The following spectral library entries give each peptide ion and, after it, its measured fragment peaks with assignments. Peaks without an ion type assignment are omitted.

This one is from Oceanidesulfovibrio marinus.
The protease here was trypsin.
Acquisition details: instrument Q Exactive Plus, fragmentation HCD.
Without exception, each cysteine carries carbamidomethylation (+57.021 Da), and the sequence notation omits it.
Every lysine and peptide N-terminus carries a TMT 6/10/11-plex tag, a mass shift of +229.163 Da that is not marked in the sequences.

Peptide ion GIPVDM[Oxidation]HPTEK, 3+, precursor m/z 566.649
110.071 100% "immonium H"
230.170 43% "cleaved tag"
235.118 3% "int(HP)"
257.105 3% "int(M[Oxidation]H-CO)"
263.068 3% "int(DM[Oxidation])"
285.101 4% "int(M[Oxidation]H)"
287.190 4% "b_1+"
312.153 4% "int(PVD)"
352.212 25% "y_4++"
372.280 6% "a_2+"
376.275 25% "y_1+"
400.275 23% "b_2+"
411.734 4% "y_5-H2O++"
420.741 5% "y_5++"
462.261 6% "y_6-CH4SO++"
494.260 8% "y_6++"
498.261 5% "b_7++"
505.317 11% "y_2+"
545.316 40% "prec-CH4SO+++"
560.643 4% "prec-H2O+++"
568.398 3% "a_4+"
596.397 6% "b_4+"
606.366 17% "y_3+"
685.407 6% "y_4-H2O+"
703.417 80% "y_4+"
711.423 38% "b_5+"
794.460 18% "b_6-CH4SO+"
858.457 15% "b_6+"
931.516 4% "b_7-CH4SO+"
Certainty: almost certain

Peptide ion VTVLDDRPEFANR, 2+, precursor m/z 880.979
112.087 3% "immonium R-NH3"
157.108 2% "y_1-H2O+"
175.119 20% "y_1+"
230.170 15% "cleaved tag"
272.135 3% "y_2-NH3+"
289.161 2% "y_2+"
301.243 8% "a_1+"
329.238 14% "b_1+"
360.198 3% "y_3+"
430.285 8% "b_2+"
445.234 7% "y_7++"
501.358 2% "a_3+"
502.749 9% "y_8++"
507.266 17% "y_4+"
511.345 1% "b_3-H2O+"
529.354 7% "b_3+"
642.436 5% "b_4+"
666.338 1% "y_11++"
715.349 1% "y_6-H2O+"
716.339 1% "y_6-NH3+"
716.863 2% "y_12++"
733.361 18% "y_6+"
757.464 43% "b_5+"
793.925 4% "b_12++"
794.420 5% "b_12++ 13C"
871.973 29% "prec-H2O++"
872.471 100% "prec-NH3++"
889.461 22% "y_7+"
987.464 7% "y_8-NH3+"
1004.488 19% "y_8+"
1028.591 5% "b_7+"
1102.491 2% "y_9-NH3+"
1119.518 1% "y_9+"
1226.683 2% "a_9+"
1254.685 8% "b_9+"
1415.699 2% "y_12-NH3+"
1586.839 4% "b_12+"
1587.831 5% "b_12+ 13C"
Certainty: almost certain

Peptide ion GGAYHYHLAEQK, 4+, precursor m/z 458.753
101.071 11% "immonium Q"
102.055 18% "immonium E"
110.072 75% "immonium H"
136.076 60% "immonium Y"
230.170 34% "cleaved tag"
244.157 10% "y_2-NH3++"
339.169 8% "b_7+++"
344.213 5% "b_2+"
358.189 22% "b_5++"
376.275 100% "y_1+"
387.254 5% "a_3+"
415.249 18% "b_3+"
439.722 13% "b_6++"
443.558 5% "b_10+++"
487.307 28% "y_2-NH3+"
504.334 31% "y_2+"
508.251 85% "b_7++"
550.321 5% "a_4+"
550.796 8% "y_7-NH3++"
564.793 16% "b_8++"
578.314 16% "b_4+"
600.311 11% "b_9++"
615.366 8% "y_3-H2O+"
616.353 4% "y_3-NH3+"
633.375 17% "y_3+"
664.832 5% "b_10++"
687.386 5% "y_4-NH3+"
704.416 6% "y_4+"
715.372 15% "b_5+"
850.440 4% "a_6+"
878.435 21% "b_6+"
Certainty: almost certain

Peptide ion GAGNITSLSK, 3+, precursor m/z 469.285
161.091 2% "int(TS-CO)"
171.076 9% "int(TS-H2O)"
173.128 16% "int(SL-CO)"
183.113 1% "int(SL-H2O)"
189.087 3% "int(TS)"
197.128 2% "int(IT-H2O)"
201.123 5% "int(SL)"
215.138 2% "int(IT)"
230.170 17% "cleaved tag"
279.694 1% "y_3-H2O++"
287.190 2% "b_1+"
288.154 1% "int(SLS)"
288.698 1% "y_3++"
323.209 2% "y_4-H2O++"
358.228 4% "b_2+"
376.275 34% "y_1+"
415.250 8% "b_3+"
445.296 1% "y_2-H2O+"
463.307 88% "y_2+"
501.297 6% "a_4+"
529.292 100% "b_4+"
558.380 1% "y_3-H2O+"
576.391 19% "y_3+"
614.382 14% "a_5+"
642.376 30% "b_5+"
645.411 3% "y_4-H2O+"
663.423 40% "y_4+"
725.417 4% "b_6-H2O+"
743.425 6% "b_6+"
764.471 8% "y_5+"
802.461 1% "a_7+"
812.445 13% "b_7-H2O+"
830.456 5% "b_7+"
Certainty: almost certain